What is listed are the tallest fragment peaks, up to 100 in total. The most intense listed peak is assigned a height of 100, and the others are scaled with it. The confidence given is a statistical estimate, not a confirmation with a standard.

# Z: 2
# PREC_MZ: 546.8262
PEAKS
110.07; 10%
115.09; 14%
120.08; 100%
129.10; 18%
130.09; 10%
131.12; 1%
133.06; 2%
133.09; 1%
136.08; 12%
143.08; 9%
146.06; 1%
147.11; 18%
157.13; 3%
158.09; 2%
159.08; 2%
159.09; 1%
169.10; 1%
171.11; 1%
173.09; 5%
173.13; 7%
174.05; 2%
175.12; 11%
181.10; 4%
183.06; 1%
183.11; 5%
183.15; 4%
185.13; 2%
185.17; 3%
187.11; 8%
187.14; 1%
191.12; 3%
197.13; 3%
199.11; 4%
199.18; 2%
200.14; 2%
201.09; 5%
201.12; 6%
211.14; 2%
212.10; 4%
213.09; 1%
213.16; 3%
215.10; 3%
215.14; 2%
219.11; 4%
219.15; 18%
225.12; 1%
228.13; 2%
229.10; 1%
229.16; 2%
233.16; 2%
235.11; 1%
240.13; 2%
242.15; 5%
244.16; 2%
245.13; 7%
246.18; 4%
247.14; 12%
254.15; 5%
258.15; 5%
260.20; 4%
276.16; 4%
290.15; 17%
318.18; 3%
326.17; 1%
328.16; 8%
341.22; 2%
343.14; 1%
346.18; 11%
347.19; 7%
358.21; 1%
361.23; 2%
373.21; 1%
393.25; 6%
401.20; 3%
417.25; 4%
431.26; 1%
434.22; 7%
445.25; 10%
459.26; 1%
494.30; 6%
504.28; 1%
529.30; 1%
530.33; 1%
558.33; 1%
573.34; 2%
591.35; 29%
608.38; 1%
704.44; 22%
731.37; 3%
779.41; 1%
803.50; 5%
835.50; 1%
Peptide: AAFVLPTFVK
P(correct): 99%
Molecular formula: C55H85N11O12
Calculated monoisotopic mass: 1091.6379 Da
Explained intensity: 65%
Bond coverage: 8 of 9
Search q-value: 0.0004
Fragment ions: a2+ = 115.09; F immonium = 120.08; y1-H2O+ = 129.10; y1-NH3+ = 130.09; b2+ = 143.08; y1+ = 147.11; int(PT-CO) = 171.11; int(PT-H2O) = 181.10; int(LP-CO) = 183.15; int(VL-CO) = 185.17; int(AF-CO) = 191.12; int(PT) = 199.11; int(LP) = 211.14; int(VL) = 213.16; int(AF) = 219.11; int(FV-CO) = 219.15; y2-NH3+ = 229.16; y2+ = 246.18; int(FV) = 247.14; b3+ = 290.15; int(AFV) = 318.18; int(PTF-H2O) = 328.16; int(PTF) = 346.18; y3+ = 393.25; int(PTFV) = 445.25; int(LPTF) = 459.26; y4+ = 494.30; y5-H2O+ = 573.34; y5+ = 591.35; y6+ = 704.44; y7+ = 803.50

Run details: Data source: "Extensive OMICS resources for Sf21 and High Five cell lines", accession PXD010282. The study's record names Spodoptera frugiperda and Trichoplusia ni. Experimental condition: strain: Sf21; material: cells; extract: tryptic peptides, high pH reversed-phase prefractionated; method: MaxQuant Andromeda peak list, HCD FTMS. Digested with trypsin. Processing: isotope clusters collapsed and converted to charge 1; other peaks left as measured.